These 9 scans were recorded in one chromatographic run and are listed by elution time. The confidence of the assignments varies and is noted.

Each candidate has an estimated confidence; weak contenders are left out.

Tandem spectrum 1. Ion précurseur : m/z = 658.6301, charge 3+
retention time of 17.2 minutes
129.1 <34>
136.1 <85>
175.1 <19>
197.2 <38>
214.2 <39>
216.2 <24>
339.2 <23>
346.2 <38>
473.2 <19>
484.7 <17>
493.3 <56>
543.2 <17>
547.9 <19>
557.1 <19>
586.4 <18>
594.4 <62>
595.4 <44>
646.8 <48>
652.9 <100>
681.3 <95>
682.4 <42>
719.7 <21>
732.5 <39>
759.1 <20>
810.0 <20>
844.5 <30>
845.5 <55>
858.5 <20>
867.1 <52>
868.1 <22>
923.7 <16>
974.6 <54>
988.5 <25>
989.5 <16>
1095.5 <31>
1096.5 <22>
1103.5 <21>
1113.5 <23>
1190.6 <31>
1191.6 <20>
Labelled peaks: -
Best hit: unidentified

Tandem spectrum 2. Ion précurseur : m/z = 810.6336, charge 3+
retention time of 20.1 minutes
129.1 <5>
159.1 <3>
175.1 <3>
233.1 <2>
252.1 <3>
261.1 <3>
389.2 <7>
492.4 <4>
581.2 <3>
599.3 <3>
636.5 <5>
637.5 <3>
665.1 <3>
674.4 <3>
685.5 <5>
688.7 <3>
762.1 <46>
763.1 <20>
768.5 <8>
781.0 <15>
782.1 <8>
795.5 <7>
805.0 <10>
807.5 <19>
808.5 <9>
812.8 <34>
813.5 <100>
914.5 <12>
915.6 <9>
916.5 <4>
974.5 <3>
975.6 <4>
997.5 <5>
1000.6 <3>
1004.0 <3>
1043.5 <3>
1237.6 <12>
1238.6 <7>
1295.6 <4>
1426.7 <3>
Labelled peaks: -
Best hit: not identified

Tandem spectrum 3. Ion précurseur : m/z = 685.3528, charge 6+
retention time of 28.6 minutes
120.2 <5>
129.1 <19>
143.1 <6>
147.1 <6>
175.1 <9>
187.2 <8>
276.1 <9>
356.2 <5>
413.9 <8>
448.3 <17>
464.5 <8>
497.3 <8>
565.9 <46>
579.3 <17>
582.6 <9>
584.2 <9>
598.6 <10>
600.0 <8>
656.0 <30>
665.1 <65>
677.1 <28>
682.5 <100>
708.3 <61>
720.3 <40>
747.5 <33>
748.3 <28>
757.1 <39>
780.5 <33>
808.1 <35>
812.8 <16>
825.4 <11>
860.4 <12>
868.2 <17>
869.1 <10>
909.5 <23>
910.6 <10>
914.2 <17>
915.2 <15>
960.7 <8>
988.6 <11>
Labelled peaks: -
Best hit: no reliable match

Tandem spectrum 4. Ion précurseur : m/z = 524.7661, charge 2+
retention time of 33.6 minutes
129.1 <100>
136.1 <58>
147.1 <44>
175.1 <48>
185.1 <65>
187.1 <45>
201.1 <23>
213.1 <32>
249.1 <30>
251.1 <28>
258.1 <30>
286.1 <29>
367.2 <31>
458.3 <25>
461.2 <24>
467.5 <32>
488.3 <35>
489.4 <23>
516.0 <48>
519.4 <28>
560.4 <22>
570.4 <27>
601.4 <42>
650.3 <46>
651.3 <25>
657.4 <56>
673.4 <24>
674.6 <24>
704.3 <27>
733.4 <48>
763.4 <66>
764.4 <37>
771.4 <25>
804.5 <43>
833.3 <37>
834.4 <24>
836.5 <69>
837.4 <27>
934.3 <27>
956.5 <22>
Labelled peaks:
- y1, 175.1
- y4, 519.4
- y5, 650.3
- y6, 763.4
- b2, 286.1
- a2, 258.1
- prec-18^2, 516.0
- y5 13C, 651.3
- y6 13C, 764.4
Best hit: VWIMQSER, 80%

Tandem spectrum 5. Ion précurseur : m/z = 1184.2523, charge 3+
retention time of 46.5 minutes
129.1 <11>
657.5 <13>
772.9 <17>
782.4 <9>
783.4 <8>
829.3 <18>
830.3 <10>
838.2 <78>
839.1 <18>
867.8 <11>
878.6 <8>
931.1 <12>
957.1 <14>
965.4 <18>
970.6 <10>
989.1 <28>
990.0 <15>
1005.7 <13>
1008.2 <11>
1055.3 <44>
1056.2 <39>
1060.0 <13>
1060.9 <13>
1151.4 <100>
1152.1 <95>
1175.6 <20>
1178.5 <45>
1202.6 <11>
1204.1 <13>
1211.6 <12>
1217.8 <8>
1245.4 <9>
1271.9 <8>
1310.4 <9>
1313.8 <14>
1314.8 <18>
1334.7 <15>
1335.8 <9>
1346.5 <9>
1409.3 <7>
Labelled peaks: -
Best hit: not identified

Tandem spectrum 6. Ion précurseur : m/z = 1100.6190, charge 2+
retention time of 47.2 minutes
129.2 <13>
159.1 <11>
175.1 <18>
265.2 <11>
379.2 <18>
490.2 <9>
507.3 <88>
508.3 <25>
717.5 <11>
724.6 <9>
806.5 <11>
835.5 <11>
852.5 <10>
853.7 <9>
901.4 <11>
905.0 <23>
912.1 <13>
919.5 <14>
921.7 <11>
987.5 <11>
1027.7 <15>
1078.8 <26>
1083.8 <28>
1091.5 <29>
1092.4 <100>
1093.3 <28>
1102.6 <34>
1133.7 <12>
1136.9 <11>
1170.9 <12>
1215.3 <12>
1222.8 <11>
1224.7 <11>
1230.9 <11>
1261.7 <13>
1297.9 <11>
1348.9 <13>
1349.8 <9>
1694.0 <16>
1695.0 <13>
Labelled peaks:
- y1, 175.1
- y6, 806.5
- y7, 919.5
- y9, 1133.7
- y10, 1261.7
- y11, 1348.9
- y14, 1694.0
- b4, 507.3
- b7, 852.5
- b4-17, 490.2
- b7-17, 835.5
- prec-18^2, 1091.5
- b4 13C, 508.3
- y11 13C, 1349.8
- y14 13C, 1695.0
Best hit: LHNK(me)PTFSQTILIQNIYR, 90%
Mods: methylation on K4
Mass error: +3.2 ppm
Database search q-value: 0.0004
Protein match: U2 small nuclear ribonucleoprotein auxiliary factor (U2AF) 1 (U2af1, G3UW94)
Order not shown by the fragments: L1-K4, P5-F7, T10-I11, I13-Y17

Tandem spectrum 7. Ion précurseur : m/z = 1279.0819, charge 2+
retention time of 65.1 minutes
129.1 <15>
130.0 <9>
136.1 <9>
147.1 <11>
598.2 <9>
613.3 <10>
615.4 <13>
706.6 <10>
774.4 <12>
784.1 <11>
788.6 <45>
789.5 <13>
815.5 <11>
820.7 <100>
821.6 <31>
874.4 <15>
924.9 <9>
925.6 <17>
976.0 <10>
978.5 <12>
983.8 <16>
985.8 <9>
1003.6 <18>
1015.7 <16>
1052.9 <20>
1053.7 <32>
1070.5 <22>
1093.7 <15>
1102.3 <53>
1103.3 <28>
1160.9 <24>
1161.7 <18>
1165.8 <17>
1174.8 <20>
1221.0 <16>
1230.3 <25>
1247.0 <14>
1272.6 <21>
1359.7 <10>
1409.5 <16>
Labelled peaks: -
Best hit: not identified

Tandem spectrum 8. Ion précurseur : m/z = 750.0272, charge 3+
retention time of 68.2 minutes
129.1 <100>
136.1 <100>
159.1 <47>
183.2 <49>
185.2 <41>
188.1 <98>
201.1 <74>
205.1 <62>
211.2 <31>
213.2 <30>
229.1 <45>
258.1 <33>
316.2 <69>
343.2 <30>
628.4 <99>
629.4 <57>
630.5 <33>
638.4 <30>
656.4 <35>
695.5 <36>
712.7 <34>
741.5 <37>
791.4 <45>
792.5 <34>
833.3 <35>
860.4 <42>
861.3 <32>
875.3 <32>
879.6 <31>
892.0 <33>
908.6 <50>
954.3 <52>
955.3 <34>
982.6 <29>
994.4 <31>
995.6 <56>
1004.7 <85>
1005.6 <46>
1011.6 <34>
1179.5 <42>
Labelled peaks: -
Best hit: none found

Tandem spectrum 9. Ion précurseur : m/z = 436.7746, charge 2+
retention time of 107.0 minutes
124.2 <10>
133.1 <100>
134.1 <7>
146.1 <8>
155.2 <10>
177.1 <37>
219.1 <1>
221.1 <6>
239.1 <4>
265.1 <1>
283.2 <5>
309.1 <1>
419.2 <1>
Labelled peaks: -
Best hit: not identified

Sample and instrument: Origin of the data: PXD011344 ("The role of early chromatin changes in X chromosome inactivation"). Sample source (organism): Mus musculus. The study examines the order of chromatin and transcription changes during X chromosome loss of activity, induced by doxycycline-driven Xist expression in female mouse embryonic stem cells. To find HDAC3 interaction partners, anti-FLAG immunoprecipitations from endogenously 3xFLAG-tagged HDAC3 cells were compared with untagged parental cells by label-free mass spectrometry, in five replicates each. The sample: strain: TX1072 female embryonic stem cell line or derived clone; material: embryonic stem cell nuclear extract; extract: anti-FLAG immunoprecipitation, on-bead digest. Enzyme used for proteolysis: trypsin. Peptides were fragmented with HCD and the spectra were recorded on Orbitrap Fusion. The fragment scans are low resolution (about ±0.5 m/z).